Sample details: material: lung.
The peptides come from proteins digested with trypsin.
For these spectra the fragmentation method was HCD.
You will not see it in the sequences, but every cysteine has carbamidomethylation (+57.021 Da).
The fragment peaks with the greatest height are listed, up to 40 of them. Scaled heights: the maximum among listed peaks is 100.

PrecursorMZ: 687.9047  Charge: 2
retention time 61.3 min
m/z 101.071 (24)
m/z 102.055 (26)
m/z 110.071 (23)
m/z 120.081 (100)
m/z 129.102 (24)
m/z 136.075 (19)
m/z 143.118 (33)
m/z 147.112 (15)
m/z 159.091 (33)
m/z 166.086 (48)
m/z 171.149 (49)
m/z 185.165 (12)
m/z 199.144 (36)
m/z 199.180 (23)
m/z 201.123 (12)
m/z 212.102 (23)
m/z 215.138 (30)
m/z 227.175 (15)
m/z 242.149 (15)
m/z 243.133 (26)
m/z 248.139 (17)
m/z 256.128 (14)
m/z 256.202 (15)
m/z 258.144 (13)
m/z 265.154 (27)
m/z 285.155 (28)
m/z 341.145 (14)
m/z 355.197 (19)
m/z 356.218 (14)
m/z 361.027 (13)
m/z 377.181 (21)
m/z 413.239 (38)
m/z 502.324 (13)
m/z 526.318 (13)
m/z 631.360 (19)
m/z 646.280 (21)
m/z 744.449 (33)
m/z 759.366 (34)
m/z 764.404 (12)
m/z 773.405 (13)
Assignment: VVSSVLQLGNIVF
Match probability: 0.55
Precursor neutral mass: 1373.795 Da
Identified fragments: imm. Q at 101.071, imm. F at 120.081, y1 at 166.086, a2 at 171.149, b2 at 199.144, y2 at 265.154, LGN internal at 285.155, b4-H2O at 355.197, y7-NH3 at 773.405